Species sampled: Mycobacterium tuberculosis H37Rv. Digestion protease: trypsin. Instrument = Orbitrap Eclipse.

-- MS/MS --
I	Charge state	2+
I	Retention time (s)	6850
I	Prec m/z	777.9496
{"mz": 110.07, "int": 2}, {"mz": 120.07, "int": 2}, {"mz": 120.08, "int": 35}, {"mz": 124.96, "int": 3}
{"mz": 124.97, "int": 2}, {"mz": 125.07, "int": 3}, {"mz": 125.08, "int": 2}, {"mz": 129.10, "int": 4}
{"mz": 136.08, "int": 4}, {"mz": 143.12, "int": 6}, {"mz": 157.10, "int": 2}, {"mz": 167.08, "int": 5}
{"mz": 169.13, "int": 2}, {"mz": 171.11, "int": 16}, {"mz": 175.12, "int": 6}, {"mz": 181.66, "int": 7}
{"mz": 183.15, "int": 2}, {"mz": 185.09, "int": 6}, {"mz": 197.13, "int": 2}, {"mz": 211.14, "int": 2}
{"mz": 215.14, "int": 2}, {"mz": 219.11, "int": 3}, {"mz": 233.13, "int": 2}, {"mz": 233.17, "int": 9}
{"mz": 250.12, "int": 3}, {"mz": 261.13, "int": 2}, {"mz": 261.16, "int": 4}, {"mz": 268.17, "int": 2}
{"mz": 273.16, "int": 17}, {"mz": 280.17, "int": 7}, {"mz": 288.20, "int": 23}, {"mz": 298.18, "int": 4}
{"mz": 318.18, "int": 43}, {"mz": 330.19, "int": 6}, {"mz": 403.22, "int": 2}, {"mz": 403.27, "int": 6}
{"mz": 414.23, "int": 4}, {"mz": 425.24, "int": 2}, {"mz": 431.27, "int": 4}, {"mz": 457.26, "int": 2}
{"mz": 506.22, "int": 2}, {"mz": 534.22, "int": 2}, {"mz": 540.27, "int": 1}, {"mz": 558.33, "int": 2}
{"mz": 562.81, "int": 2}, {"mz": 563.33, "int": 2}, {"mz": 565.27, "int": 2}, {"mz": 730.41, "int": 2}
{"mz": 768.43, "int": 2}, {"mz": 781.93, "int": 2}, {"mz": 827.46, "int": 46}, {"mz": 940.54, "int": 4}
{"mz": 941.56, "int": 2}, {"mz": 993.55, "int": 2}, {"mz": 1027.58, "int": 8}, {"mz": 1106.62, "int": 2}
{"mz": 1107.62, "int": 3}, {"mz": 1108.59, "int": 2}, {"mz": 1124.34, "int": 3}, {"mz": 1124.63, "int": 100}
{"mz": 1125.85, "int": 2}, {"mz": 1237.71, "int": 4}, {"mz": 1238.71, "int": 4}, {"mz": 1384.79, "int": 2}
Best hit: VAFLPSIPVVEDLR (99%)
Mods: none; Formula: C73H119N17O20; Monoisotopic mass: 1553.8817 Da; Explained intensity: 81%; Cleavages seen: 10 of 13; Source protein: Possible protease IV SppA (Endopeptidase IV) (Signal peptide peptidase) (sppA, P95072); Position in protein: 25-38; Protein's organism: Mycobacterium tuberculosis; Order not shown by the fragments: V1-A2, V9-E11
Marked peaks: 1124.63 y10 | 827.46 y7 | 318.18 b3 | 120.08 imm(F) | 288.20 y2 | 171.11 b2 | 233.17 int(FL-28) | 1027.58 y9 | 280.17 int(LPS-18) | 185.09 int(PS) | 175.12 y1 | 403.27 a4 | 143.12 a2 | 167.08 int(PS-18) | 1238.71 y11 13C | 261.16 int(FL) | 414.23 y7^2 | 431.27 b4 | 1237.71 y11 | 298.18 int(LPS) | 940.54 y8 | 1107.62 y10-17 | 219.11 int(AF) | 1106.62 y10-18 | 169.13 int(PV-28) | 197.13 int(PV) | 562.81 y10^2 | 730.41 y6 | 183.15 int(LP-28) | 403.22 y3 | 1384.79 y12 | 211.14 int(LP) | 157.10 int(PS-28) | 540.27 int(PVVED)